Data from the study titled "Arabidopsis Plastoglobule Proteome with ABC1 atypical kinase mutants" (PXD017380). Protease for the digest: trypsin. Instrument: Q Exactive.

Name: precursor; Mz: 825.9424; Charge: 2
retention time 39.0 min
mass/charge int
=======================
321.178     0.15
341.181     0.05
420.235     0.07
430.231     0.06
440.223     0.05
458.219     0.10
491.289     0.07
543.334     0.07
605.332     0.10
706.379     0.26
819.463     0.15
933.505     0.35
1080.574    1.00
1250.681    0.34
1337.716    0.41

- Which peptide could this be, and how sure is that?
  LAESGIFNLTNAVSSK
Confidence in the match: 99%
Alternatives: n/a

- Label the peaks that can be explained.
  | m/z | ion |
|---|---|
| 1080.574 | y10 |
| 1337.716 | y13 |
| 933.505 | y9 |
| 1250.681 | y12 |
| 706.379 | y7 |
| 819.463 | y8 |
| 321.178 | y3 |
| 605.332 | y6 |
| 491.289 | y5 |

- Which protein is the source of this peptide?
  GroES-like zinc-binding alcohol dehydrogenase family protein (HER2, F4KAS6), residues 385 to 400; number of other genes with the same peptide: 4.

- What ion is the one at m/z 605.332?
  m/z 605.332 is due to y6, that is, the last 6 residues (NAVSSK), charge 1+.

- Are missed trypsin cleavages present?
  No site was missed.

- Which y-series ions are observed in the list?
  y3, y5, y6, y7, y8, y9, y10, y12 and y13.